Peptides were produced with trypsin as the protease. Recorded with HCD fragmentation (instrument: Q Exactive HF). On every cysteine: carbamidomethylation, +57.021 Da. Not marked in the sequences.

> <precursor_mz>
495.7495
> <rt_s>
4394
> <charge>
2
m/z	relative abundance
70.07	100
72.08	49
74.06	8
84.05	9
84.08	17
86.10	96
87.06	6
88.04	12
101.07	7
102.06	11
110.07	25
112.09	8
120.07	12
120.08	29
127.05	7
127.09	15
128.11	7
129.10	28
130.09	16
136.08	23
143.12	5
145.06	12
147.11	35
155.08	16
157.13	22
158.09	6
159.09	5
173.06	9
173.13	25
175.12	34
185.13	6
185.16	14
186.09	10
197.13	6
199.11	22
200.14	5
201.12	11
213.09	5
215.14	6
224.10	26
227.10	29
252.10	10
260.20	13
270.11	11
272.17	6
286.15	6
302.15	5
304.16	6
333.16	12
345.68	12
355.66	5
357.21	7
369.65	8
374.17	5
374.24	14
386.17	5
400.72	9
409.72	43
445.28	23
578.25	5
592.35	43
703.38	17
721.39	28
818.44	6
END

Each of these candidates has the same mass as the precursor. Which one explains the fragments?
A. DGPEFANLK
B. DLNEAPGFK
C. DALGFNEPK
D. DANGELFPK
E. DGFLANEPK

Option: A; peptide: DGPEFANLK. Matched b and y ion counts: 10 for A, 1 for B, 1 for C, 1 for D and 4 for E.

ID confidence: very high, 99%
Marked peaks: y1 at 147.11, y2 at 260.20, y3 at 374.24, y4 at 445.28, y5 at 592.35, y6 at 721.39, y7 at 818.44, y7^2 at 409.72, b2 at 173.06, b3 at 270.11, y1-18 at 129.10, y1-17 at 130.09, y3-17 at 357.21, y6-18 at 703.38, y7-18^2 at 400.72, b3-18 at 252.10, a1 at 88.04, a2 at 145.06, int. GP-28 at 127.09, int. GP at 155.08, int. AN-28 at 158.09, int. AN at 186.09, int. PE-28 at 199.11, int. PE at 227.10, int. FAN at 333.16, int. PEF at 374.17, immonium P at 70.07, immonium E-18 at 84.05, immonium K-17 at 84.08, immonium L/I at 86.10, immonium N at 87.06, immonium E at 102.06, immonium F at 120.08